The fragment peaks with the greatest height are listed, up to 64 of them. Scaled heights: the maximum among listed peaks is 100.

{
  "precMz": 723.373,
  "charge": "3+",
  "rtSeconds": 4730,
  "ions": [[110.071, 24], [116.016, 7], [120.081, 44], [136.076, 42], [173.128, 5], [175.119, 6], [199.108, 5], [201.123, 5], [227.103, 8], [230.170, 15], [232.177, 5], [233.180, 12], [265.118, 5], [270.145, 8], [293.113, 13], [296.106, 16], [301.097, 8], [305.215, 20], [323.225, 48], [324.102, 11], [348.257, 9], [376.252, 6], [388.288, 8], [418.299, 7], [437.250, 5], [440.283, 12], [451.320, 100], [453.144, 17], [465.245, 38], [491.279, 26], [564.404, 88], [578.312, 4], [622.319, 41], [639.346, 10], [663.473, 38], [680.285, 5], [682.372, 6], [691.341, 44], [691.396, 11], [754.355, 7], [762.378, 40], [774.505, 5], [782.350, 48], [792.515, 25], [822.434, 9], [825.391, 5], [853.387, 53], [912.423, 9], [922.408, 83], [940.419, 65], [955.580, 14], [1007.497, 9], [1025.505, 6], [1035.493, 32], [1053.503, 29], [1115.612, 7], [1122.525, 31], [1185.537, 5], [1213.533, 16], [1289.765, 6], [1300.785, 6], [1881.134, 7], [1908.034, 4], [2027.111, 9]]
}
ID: (+304.21)-ADMC(+57.02)ASLC(+57.02)YEVLK(+304.21)
Match probability: 99%
Theoretical neutral mass: 2167.0973 Da; Matched intensity: 65%; Bond coverage: 12 of 12; Organism: Rattus norvegicus; Order not shown by the fragments: none
Annotated peaks:
136.076	imm Y
173.128	SL-CO internal
201.123	SL internal
265.118	YE-CO internal
293.113	YE internal
296.106	C(+57.02)Y-CO internal
305.215	intact tag
324.102	C(+57.02)Y internal
348.257	a1
376.252	b1
451.320	y1
453.144	C(+57.02)YE internal
491.279	b2
564.404	y2
622.319	b3
663.473	y3
754.355	a4
774.505	y4-H2O
782.350	b4
792.515	y4
825.391	a5
853.387	b5
912.423	a6
922.408	b6-H2O
940.419	b6
955.580	y5
1025.505	a7
1035.493	b7-H2O
1053.503	b7
1115.612	y6
1185.537	a8
1213.533	b8

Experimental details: Sample organism: Rattus norvegicus. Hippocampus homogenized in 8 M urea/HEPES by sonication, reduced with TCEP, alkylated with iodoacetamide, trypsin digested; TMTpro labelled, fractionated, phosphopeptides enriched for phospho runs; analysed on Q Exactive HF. Conditions of this sample: material: hippocampus; time: aged (70 weeks old at start); tmt mix: ethanol gavage and water gavage rats; fraction: 3. Digestion of the proteins employed trypsin. Instrument of acquisition: Q Exactive HF.